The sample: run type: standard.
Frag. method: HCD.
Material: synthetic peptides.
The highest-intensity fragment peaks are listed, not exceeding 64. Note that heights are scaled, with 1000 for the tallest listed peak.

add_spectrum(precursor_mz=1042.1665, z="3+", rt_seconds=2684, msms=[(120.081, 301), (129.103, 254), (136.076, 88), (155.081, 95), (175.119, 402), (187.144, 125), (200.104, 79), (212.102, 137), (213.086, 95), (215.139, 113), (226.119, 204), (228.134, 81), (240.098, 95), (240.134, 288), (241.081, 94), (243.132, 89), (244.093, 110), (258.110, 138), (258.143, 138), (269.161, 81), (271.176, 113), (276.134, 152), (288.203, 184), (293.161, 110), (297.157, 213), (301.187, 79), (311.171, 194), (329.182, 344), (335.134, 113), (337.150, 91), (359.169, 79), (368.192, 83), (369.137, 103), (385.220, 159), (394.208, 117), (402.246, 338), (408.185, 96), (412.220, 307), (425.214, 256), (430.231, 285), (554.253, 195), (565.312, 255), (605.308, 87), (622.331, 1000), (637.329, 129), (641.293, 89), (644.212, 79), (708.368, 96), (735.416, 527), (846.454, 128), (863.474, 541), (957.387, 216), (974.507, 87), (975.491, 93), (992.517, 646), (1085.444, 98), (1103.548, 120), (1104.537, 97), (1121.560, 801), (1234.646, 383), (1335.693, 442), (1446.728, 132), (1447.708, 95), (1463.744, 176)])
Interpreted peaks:
622.331,y5
1121.560,y9
992.517,y8
863.474,y7
735.416,y6
1335.693,y11
175.119,y1
1234.646,y10
329.182,b3
402.246,y3
412.220,b4-H2O
120.081,imm. F
240.134,b2-H2O
430.231,b4
425.214,int PGAAQ
565.312,y4
297.157,int PGAA
226.119,int PGA
311.171,b3-H2O
288.203,y2
1463.744,y12
385.220,y3-NH3
276.134,int QF
258.143,b2
258.110,int QE
1446.728,y12-NH3
637.329,b7-H2O
846.454,y7-NH3
187.144,int TL-CO
1103.548,y9-H2O
335.134,int GYN
215.139,int TL
271.176,y2-NH3
244.093,int DQ
1104.537,y9-NH3
708.368,b8-H2O
240.098,int QE-H2O
155.081,int PG
975.491,y8-NH3
243.132,int LE
136.076,imm. Y
605.308,y5-NH3
974.507,y8-H2O
228.134,int NL
200.104,int AQ
301.187,a3
Hits:
1. EKATPGAAQESSNDQFQTLEEQLGYNLR (prob. 0.99)
Error: +1.0 ppm
Explained intensity: 84%
Bond coverage: 15 of 27